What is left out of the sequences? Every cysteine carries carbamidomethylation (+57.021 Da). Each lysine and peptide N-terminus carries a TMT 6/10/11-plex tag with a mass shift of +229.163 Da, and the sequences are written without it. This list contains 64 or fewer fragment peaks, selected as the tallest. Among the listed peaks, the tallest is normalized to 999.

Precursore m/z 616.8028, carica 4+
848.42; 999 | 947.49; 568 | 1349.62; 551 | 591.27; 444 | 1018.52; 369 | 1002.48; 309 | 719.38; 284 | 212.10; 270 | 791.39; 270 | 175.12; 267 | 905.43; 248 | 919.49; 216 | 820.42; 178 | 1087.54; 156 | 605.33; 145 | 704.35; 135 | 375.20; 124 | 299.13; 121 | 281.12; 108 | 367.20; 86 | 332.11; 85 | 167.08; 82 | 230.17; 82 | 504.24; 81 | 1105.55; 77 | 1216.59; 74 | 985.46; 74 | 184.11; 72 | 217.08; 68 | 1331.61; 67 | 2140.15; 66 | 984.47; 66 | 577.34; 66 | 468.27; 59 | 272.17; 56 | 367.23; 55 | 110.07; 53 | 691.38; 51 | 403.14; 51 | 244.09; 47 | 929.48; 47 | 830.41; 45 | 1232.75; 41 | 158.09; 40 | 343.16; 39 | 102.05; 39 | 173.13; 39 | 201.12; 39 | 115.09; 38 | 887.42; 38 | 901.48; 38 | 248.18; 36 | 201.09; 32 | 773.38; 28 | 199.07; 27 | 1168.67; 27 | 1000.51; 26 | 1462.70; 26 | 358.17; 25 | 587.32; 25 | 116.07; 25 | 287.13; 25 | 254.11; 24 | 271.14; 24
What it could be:
1. HTHNEVASEDIPNSLSEAER - confident
Mods: only the fixed ones | Elemental formula: C99[13C]4H163N30[15N]O39 | Calculated mass: 2463.1829 Da | Precursor error: -0.3 ppm | Backbone bonds with an ion: 17 of 19 | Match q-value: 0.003 | From protein: Spectrin beta chain (NEMVEDRAFT_v1g165235, A7S1C0) | Location: 1060-1079 | Organism: Nematostella vectensis
Matched peaks: 102.05 = imm E | 110.07 = imm H | 158.09 = y1-NH3 | 173.13 = internal SL-CO | 175.12 = y1 | 184.11 = internal PN-CO | 199.07 = internal SE-H2O | 201.09 = internal EA | 201.12 = internal SL | 212.10 = internal PN | 217.08 = internal SE | 230.17 = intact tag | 244.09 = internal NE | 281.12 = internal PNS-H2O | 287.13 = y2-NH3 | 299.13 = internal PNS | 332.11 = internal SED | 343.16 = internal NEV | 358.17 = y3-NH3 | 367.23 = b1 | 375.20 = y3 | 403.14 = internal ASED | 468.27 = b2 | 504.24 = y4 | 577.34 = a3 | 587.32 = b3-H2O | 591.27 = y5 | 605.33 = b3 | 691.38 = a4 | 704.35 = y6 | 719.38 = b4 | 773.38 = y7-H2O | 791.39 = y7 | 820.42 = a5 | 830.41 = b5-H2O | 848.42 = b5 | 887.42 = y8-H2O | 905.43 = y8 | 919.49 = a6 | 929.48 = b6-H2O | 947.49 = b6 | 984.47 = y9-H2O | 985.46 = y9-NH3 | 1000.51 = b7-H2O | 1002.48 = y9 | 1018.52 = b7 | 1087.54 = b8-H2O | 1105.55 = b8 | 1216.59 = b9-H2O | 1331.61 = b10-H2O | 1349.62 = b10 | 1462.70 = b11

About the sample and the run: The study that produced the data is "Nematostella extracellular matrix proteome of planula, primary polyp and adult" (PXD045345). Organism: Nematostella vectensis. Experimental condition: material: decellularized mesoglea (extracellular matrix). Proteins were subjected to digestion with trypsin. Spectrometer: Q Exactive.